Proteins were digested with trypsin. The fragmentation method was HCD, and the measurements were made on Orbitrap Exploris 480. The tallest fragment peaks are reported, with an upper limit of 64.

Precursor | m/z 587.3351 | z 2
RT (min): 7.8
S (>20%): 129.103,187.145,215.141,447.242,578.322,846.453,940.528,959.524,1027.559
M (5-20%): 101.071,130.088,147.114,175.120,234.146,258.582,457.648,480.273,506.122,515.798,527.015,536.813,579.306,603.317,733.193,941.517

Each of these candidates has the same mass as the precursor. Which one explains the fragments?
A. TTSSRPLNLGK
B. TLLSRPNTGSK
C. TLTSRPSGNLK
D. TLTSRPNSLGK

TLLSRPNTGSK, choice B. Ion matches (b and y): 3 for A, 10 for B, 6 for C and 6 for D.

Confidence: 0.99
Fragment annotation: 129.103 = y1-H2O, 130.088 = y1-NH3, 147.114 = y1, 187.145 = a2, 215.141 = b2, 234.146 = y2, 480.273 = y9^2, 536.813 = y10^2, 578.322 = precursor-H2O^2, 603.317 = y6, 846.453 = y8, 940.528 = b9, 941.517 = y9-H2O, 959.524 = y9, 1027.559 = b10